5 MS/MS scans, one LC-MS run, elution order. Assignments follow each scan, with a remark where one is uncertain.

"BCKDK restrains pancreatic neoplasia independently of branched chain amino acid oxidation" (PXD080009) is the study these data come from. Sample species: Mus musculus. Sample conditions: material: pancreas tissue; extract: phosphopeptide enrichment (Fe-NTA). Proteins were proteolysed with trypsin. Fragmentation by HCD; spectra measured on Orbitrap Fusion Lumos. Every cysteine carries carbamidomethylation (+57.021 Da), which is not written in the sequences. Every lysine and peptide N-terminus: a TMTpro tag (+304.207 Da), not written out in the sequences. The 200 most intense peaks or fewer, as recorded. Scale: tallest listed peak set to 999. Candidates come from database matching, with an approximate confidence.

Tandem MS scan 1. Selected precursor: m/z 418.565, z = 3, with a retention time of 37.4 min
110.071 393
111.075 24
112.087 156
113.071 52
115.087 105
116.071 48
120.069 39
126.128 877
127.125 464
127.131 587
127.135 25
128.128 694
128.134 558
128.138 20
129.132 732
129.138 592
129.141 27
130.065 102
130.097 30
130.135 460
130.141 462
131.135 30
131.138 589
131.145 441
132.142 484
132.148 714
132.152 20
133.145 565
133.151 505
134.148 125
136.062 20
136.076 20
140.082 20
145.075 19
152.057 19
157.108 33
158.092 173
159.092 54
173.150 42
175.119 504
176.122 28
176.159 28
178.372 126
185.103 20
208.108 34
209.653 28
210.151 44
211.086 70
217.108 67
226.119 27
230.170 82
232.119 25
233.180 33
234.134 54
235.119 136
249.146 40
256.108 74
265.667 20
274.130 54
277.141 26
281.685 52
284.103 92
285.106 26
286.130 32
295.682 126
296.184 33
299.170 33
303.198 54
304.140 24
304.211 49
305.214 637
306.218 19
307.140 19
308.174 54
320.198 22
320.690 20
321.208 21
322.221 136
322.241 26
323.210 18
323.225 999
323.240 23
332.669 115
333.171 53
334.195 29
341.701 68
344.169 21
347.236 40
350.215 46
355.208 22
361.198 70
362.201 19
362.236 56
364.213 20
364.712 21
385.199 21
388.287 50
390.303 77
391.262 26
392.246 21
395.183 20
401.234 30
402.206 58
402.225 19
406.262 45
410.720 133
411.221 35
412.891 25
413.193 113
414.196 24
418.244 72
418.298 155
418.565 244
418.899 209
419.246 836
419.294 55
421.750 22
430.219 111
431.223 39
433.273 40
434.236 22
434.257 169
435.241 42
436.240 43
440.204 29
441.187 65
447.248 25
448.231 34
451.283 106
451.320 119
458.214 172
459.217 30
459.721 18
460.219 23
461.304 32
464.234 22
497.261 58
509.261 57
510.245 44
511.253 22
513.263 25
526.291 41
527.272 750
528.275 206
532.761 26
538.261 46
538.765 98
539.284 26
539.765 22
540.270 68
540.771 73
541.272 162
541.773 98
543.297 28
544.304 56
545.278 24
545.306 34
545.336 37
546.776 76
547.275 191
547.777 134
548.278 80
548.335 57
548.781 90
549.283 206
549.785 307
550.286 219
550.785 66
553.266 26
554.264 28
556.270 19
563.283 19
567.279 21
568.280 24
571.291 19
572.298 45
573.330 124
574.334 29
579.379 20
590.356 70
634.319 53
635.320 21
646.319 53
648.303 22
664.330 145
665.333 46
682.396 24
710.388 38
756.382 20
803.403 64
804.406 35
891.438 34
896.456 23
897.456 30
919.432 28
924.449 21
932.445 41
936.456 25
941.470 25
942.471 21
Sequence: ERHPS(-18.01)WR
Est. probability: 0.90
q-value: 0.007
Peak labels: 110.071: imm H | 111.075: imm H 13C | 112.087: imm R-NH3 | 126.128: tag reporter | 127.125: tag reporter | 127.131: tag reporter | 127.135: tag reporter | 128.128: tag reporter | 128.134: tag reporter | 128.138: tag reporter | 129.132: tag reporter | 129.138: tag reporter | 129.141: tag reporter | 130.135: tag reporter | 130.141: tag reporter | 131.135: tag reporter | 131.138: tag reporter | 131.145: tag reporter | 132.142: tag reporter | 132.148: tag reporter | 132.152: tag reporter | 133.145: tag reporter | 133.151: tag reporter | 134.148: tag reporter | 157.108: y1-H2O | 158.092: y1-NH3 | 159.092: imm W | 175.119: y1 | 176.122: y1 13C | 286.130: int HPS(-18.01)-H2O | 295.682: b2²⁺ | 296.184: b2²⁺ 13C | 304.140: int HPS(-18.01) | 305.214: tag ion | 306.218: tag ion 13C | 332.669: y5²⁺ | 333.171: y5²⁺ 13C | 344.169: y2-NH3 | 355.208: b3-H2O²⁺ | 361.198: y2 | 362.201: y2 13C | 364.213: b3²⁺ | 402.206: y6-NH3²⁺ | 406.262: a1 | 410.720: y6²⁺ | 411.221: y6²⁺ 13C | 412.891: prec-NH3³⁺ | 413.193: y3-NH3 | 414.196: y3-NH3 13C | 418.565: prec³⁺ | 418.899: prec³⁺ 13C | 430.219: y3 | 431.223: y3 13C | 434.257: b1 | 447.248: b5²⁺ | 509.261: y4-H2O | 510.245: y4-NH3 | 511.253: y4-NH3 13C | 527.272: y4 | 528.275: y4 13C | 573.330: b2-NH3 | 574.334: b2-NH3 13C | 590.356: b2 | 646.319: y5-H2O | 664.330: y5 | 665.333: y5 13C | 710.388: b3-NH3 | 803.403: y6-NH3 | 804.406: y6-NH3 13C

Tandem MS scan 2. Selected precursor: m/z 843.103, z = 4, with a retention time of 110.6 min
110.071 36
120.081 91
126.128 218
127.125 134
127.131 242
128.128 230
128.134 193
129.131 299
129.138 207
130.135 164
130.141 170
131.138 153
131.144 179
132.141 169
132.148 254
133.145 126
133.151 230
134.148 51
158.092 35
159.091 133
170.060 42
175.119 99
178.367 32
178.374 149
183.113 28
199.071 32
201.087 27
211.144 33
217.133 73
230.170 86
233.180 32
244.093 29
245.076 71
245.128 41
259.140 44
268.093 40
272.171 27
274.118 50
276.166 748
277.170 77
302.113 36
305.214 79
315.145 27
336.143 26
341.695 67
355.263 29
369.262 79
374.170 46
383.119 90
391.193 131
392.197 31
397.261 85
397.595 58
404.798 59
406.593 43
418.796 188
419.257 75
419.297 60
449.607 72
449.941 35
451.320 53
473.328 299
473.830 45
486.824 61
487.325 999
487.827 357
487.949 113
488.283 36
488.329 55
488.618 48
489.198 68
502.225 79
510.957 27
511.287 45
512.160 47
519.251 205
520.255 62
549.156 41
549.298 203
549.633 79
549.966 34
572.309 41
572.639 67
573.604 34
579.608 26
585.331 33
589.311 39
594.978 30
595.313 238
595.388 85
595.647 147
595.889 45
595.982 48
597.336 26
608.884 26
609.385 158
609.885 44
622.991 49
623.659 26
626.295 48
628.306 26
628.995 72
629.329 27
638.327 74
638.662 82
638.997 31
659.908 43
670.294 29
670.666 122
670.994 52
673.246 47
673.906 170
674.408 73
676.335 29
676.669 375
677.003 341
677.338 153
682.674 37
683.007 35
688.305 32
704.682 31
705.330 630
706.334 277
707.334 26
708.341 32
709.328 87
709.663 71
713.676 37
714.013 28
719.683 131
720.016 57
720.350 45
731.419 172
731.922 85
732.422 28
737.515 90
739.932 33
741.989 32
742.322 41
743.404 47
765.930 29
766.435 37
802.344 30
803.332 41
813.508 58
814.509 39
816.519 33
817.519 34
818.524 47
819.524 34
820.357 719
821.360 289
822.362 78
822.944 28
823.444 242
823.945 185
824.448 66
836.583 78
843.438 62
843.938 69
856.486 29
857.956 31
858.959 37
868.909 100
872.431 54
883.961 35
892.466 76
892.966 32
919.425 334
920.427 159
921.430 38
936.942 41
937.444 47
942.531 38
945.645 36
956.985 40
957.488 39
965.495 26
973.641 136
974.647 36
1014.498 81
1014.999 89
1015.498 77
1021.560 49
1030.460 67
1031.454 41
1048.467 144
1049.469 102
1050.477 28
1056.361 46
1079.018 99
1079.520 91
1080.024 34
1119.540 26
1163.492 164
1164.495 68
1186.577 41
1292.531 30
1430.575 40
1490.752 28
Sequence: KVHPFEDS(+79.97)DS(+79.97)S(+79.97)EDEVDWQDTR
Est. probability: 0.98
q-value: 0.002
Peak labels: 110.071: imm H | 120.081: imm F | 126.128: tag reporter | 127.125: tag reporter | 127.131: tag reporter | 128.128: tag reporter | 128.134: tag reporter | 129.131: tag reporter | 129.138: tag reporter | 130.135: tag reporter | 130.141: tag reporter | 131.138: tag reporter | 131.144: tag reporter | 132.141: tag reporter | 132.148: tag reporter | 133.145: tag reporter | 133.151: tag reporter | 134.148: tag reporter | 158.092: y1-NH3 | 159.091: imm W | 175.119: y1 | 217.133: int PF-CO | 244.093: int QD | 245.076: int ED | 245.128: int PF | 259.140: y2-NH3 | 274.118: int DW-CO | 276.166: y2 | 277.170: y2 13C | 302.113: int DW | 305.214: tag ion | 315.145: int WQ | 369.262: b1²⁺ | 374.170: y3-NH3 | 391.193: y3 | 392.197: y3 13C | 406.593: b5³⁺ | 418.796: b2²⁺ | 419.297: b2²⁺ 13C | 449.607: b6³⁺ | 449.941: b6³⁺ 13C | 487.325: b3²⁺ | 487.827: b3²⁺ 13C | 487.949: b7³⁺ | 488.283: b7³⁺ 13C | 488.329: b3²⁺ 13C2 | 488.618: b7³⁺ 13C2 | 489.198: int PFED | 502.225: y4-NH3 | 519.251: y4 | 520.255: y4 13C | 609.385: b5²⁺ | 609.885: b5²⁺ 13C | 673.906: b6²⁺ | 674.408: b6²⁺ 13C | 688.305: y5-NH3 | 705.330: y5 | 706.334: y5 13C | 707.334: y5 13C2 | 731.419: b7²⁺ | 731.922: b7²⁺ 13C | 732.422: b7²⁺ 13C2 | 737.515: b1 | 765.930: b8-H3PO4²⁺ | 766.435: b8-H3PO4²⁺ 13C | 802.344: y6-H2O | 803.332: y6-NH3 | 820.357: y6 | 821.360: y6 13C | 822.362: y6 13C2 | 823.444: b9-H3PO4²⁺ | 823.945: b9-H3PO4²⁺ 13C | 824.448: b9-H3PO4²⁺ 13C2 | 836.583: b2 | 872.431: b9²⁺ | 919.425: y7 | 920.427: y7 13C | 921.430: y7 13C2 | 945.645: a3 | 973.641: b3 | 974.647: b3 13C | 1030.460: y8-H2O | 1048.467: y8 | 1049.469: y8 13C | 1050.477: y8 13C2 | 1163.492: y9 | 1164.495: y9 13C | 1292.531: y10

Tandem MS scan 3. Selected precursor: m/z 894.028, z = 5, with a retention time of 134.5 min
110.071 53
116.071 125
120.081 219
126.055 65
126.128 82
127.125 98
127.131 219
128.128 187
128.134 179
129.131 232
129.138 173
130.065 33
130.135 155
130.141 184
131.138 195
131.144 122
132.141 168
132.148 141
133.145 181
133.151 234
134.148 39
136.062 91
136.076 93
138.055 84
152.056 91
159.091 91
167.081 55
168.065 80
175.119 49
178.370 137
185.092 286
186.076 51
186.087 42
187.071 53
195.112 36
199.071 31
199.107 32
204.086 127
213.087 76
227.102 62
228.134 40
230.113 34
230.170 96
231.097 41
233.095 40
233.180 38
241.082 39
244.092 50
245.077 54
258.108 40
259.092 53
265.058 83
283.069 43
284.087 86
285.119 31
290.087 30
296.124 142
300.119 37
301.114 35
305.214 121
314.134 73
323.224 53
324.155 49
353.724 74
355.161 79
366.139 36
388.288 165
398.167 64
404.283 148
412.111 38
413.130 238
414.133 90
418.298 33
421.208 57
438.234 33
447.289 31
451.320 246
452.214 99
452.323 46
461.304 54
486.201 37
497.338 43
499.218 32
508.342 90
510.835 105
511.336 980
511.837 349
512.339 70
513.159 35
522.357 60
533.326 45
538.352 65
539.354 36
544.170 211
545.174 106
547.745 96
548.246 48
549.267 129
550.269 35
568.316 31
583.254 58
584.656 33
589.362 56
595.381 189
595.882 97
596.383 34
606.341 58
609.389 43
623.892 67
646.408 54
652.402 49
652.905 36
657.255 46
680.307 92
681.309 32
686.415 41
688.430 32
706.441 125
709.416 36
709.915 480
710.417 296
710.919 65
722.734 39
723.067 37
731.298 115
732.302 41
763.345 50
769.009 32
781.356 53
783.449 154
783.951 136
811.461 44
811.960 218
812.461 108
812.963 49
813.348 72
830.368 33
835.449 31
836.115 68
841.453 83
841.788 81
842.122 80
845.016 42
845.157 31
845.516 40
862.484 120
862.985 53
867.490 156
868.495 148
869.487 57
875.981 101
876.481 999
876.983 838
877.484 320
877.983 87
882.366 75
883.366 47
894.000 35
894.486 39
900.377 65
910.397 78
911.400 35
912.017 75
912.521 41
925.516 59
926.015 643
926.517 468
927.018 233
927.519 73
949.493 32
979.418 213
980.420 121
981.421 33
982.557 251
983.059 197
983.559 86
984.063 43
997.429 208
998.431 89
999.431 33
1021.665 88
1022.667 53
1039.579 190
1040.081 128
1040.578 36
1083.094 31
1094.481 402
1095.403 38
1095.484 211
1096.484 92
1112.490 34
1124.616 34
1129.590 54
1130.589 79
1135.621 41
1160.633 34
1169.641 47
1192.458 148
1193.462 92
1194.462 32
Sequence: VGGAKPAGGDFGEVLNSTANATSTMTTEPPPEQMTES(+79.97)P via the M+1 peak
Est. probability: 0.95
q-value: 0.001
Peak labels: 116.071: y1 | 120.081: imm F | 126.128: tag reporter | 127.125: tag reporter | 127.131: tag reporter | 128.128: tag reporter | 128.134: tag reporter | 129.131: tag reporter | 129.138: tag reporter | 130.135: tag reporter | 130.141: tag reporter | 131.138: tag reporter | 131.144: tag reporter | 132.141: tag reporter | 132.148: tag reporter | 133.145: tag reporter | 133.151: tag reporter | 134.148: tag reporter | 185.092: y2-H3PO4 | 186.087: int AN | 187.071: int GE | 195.112: int PP | 199.107: int EP-CO | 213.087: int TE-H2O | 227.102: int EP | 228.134: int LN | 230.113: int EQ-CO | 231.097: int TE | 233.095: int TM | 258.108: int EQ | 265.058: y2-H2O | 283.069: y2 | 301.114: int AGGD | 305.214: tag ion | 314.134: y3-H3PO4 | 324.155: int EPP | 355.161: int PEQ | 398.167: int PAGGD | 404.283: b1 | 412.111: y3 | 421.208: int EPPP | 452.214: int PPEQ | 461.304: b2 | 486.201: int PEQM | 511.336: b5²⁺ | 511.837: b5²⁺ 13C | 512.339: b5²⁺ 13C2 | 513.159: y4 | 549.267: int PPPEQ | 550.269: int PPPEQ 13C | 583.254: int PPEQM | 589.362: b4 | 595.381: b7²⁺ | 595.882: b7²⁺ 13C | 596.383: b7²⁺ 13C2 | 623.892: b8²⁺ | 652.402: b9²⁺ | 652.905: b9²⁺ 13C | 680.307: int PPPEQM | 681.309: int PPPEQM 13C | 709.915: b10²⁺ | 710.417: b10²⁺ 13C | 710.919: b10²⁺ 13C2 | 783.449: b11²⁺ | 783.951: b11²⁺ 13C | 811.960: b12²⁺ | 812.461: b12²⁺ 13C | 812.963: b12²⁺ 13C2 | 876.481: b13²⁺ | 876.983: b13²⁺ 13C | 877.484: b13²⁺ 13C2 | 877.983: b13²⁺ 13C3 | 900.377: y8-H3PO4 | 926.015: b14²⁺ | 926.517: b14²⁺ 13C | 927.018: b14²⁺ 13C2 | 927.519: b14²⁺ 13C3 | 982.557: b15²⁺ | 983.059: b15²⁺ 13C | 983.559: b15²⁺ 13C2 | 984.063: b15²⁺ 13C3 | 997.429: y9-H3PO4 | 998.431: y9-H3PO4 13C | 999.431: y9-H3PO4 13C2 | 1021.665: b5 | 1022.667: b5 13C | 1039.579: b16²⁺ | 1040.081: b16²⁺ 13C | 1040.578: b16²⁺ 13C2 | 1083.094: b17²⁺ | 1094.481: y10-H3PO4 | 1095.403: y9 | 1095.484: y10-H3PO4 13C | 1096.484: y10-H3PO4 13C2 | 1124.616: b18-H2O²⁺ | 1160.633: b19-NH3²⁺ | 1192.458: y10 | 1193.462: y10 13C | 1194.462: y10 13C2

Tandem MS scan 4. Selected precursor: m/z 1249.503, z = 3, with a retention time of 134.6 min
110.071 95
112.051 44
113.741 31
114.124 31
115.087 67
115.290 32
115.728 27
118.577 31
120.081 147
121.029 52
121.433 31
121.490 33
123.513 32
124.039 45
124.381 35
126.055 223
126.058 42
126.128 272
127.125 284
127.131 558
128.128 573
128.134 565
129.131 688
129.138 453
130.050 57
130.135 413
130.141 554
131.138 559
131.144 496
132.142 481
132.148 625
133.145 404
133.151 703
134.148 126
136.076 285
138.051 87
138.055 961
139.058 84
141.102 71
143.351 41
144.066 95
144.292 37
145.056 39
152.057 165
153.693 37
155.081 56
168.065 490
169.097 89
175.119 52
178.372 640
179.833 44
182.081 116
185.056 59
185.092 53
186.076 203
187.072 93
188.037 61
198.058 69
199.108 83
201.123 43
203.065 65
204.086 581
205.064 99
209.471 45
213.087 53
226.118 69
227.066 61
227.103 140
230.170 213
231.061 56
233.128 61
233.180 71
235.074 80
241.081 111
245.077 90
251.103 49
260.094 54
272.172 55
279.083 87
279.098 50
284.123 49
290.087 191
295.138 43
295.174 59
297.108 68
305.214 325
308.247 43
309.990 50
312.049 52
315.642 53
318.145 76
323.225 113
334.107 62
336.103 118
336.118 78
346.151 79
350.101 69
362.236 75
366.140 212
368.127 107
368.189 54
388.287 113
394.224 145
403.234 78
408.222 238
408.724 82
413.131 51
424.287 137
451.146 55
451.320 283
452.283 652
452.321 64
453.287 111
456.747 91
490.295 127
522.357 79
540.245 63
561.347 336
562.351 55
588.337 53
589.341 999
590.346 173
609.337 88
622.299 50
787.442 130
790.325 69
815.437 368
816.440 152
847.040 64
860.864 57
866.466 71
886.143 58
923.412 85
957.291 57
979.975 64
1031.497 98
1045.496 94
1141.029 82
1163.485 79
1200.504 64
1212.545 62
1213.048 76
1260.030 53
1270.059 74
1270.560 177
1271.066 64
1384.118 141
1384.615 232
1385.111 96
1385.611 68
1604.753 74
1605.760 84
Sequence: FHPEPYGLEDDQRS(+79.97)MGYDDLDYGM(+15.99)MSDY
Est. probability: 0.45
Also possible: FHPEPYGLEDDQRS(+79.97)MGYDDLDYGMM(+15.99)SDY (prob. 0.40)
Same sequence; the site is what is uncertain.
Peak labels (top candidate): 110.071: imm H | 120.081: imm F | 126.128: tag reporter | 127.125: tag reporter | 127.131: tag reporter | 128.128: tag reporter | 128.134: tag reporter | 129.131: tag reporter | 129.138: tag reporter | 130.135: tag reporter | 130.141: tag reporter | 131.138: tag reporter | 131.144: tag reporter | 132.142: tag reporter | 132.148: tag reporter | 133.145: tag reporter | 133.151: tag reporter | 134.148: tag reporter | 136.076: imm Y | 182.081: y1 | 279.098: y2-H2O | 295.174: b2²⁺ | 297.108: y2 | 305.214: tag ion | 318.145: int PYG | 334.107: int MSD | 336.103: int GM(+15.99)M | 336.118: int GYD | 368.127: int YGM(+15.99) | 408.222: b4²⁺ | 408.724: b4²⁺ 13C | 424.287: a1 | 451.146: int GYDD | 452.283: b1 | 453.287: b1 13C | 456.747: b5²⁺ | 561.347: a2 | 562.351: a2 13C | 589.341: b2 | 590.346: b2 13C | 787.442: a4 | 815.437: b4 | 816.440: b4 13C | 1212.545: b18-H3PO4²⁺ | 1213.048: b18-H3PO4²⁺ 13C | 1270.059: b19-H3PO4²⁺ | 1270.560: b19-H3PO4²⁺ 13C | 1271.066: b19-H3PO4²⁺ 13C2 | 1384.118: b21-H3PO4²⁺ | 1384.615: b21-H3PO4²⁺ 13C | 1385.111: b21-H3PO4²⁺ 13C2 | 1385.611: b21-H3PO4²⁺ 13C3 | 1604.753: b11 | 1605.760: b11 13C

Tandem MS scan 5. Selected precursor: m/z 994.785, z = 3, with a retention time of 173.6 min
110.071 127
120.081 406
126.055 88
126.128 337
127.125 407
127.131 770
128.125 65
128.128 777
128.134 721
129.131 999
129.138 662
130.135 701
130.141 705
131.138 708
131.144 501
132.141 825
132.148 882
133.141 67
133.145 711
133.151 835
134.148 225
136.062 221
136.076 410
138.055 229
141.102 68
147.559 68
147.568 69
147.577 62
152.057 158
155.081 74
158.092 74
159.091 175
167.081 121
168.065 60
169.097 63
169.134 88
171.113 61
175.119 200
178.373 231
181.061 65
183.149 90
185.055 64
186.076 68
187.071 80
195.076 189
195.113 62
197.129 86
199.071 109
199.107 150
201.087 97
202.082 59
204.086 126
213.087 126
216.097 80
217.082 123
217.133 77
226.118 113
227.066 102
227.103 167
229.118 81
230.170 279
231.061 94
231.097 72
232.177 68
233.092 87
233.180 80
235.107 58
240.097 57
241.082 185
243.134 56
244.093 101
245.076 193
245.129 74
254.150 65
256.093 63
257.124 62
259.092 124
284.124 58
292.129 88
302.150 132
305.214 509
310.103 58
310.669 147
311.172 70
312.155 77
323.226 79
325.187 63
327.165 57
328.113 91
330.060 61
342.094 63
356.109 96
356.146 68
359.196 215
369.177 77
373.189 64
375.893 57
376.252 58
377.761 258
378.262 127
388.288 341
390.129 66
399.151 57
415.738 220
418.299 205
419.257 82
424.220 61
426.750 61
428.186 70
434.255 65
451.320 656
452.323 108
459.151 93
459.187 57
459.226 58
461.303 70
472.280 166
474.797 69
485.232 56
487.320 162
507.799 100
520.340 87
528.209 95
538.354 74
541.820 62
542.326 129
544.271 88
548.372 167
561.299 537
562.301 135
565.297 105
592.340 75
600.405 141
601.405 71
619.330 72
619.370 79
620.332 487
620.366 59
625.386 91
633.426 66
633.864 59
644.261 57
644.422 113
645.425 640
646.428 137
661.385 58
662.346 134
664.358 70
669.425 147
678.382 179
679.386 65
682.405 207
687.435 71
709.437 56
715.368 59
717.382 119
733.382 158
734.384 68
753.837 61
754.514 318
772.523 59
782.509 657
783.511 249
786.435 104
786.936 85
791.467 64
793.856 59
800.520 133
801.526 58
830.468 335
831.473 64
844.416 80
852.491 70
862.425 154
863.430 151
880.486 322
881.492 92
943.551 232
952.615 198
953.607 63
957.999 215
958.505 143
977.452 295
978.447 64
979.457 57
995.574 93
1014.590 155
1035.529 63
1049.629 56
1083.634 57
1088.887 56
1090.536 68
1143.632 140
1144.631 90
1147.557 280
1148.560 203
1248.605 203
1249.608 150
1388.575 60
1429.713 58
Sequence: LS(+79.97)ISLPS(+79.97)YES(+79.97)LTGLDEATPTSTR
Est. probability: 0.50
Also possible: LS(+79.97)ISLPSY(+79.97)ES(+79.97)LTGLDEATPTSTR (prob. 0.15); LS(+79.97)ISLPS(+79.97)Y(+79.97)ESLTGLDEATPTSTR (prob. 0.10); LSIS(+79.97)LPS(+79.97)YES(+79.97)LTGLDEATPTSTR (prob. 0.05)
Same sequence; the site is what is uncertain.
Peak labels (top candidate): 126.128: tag reporter | 127.125: tag reporter | 127.131: tag reporter | 128.125: tag reporter | 128.128: tag reporter | 128.134: tag reporter | 129.131: tag reporter | 129.138: tag reporter | 130.135: tag reporter | 130.141: tag reporter | 131.138: tag reporter | 131.144: tag reporter | 132.141: tag reporter | 132.148: tag reporter | 133.141: tag reporter | 133.145: tag reporter | 133.151: tag reporter | 134.148: tag reporter | 136.076: imm Y | 158.092: y1-NH3 | 175.119: y1 | 305.214: tag ion | 418.299: b1 | 487.320: b2-H3PO4 | 544.271: y5-NH3 | 561.299: y5 | 562.301: y5 13C | 600.405: b3-H3PO4 | 601.405: b3-H3PO4 13C | 662.346: y6 | 687.435: b4-H3PO4 | 715.368: y7-H2O | 733.382: y7 | 734.384: y7 13C | 800.520: b5-H3PO4 | 801.526: b5-H3PO4 13C | 844.416: y8-H2O | 862.425: y8 | 863.430: y8 13C | 880.486: b5-H2O | 881.492: b5-H2O 13C | 977.452: y9 | 978.447: y9 13C | 979.457: y9 13C2 | 1090.536: y10 | 1147.557: y11 | 1148.560: y11 13C | 1248.605: y12 | 1249.608: y12 13C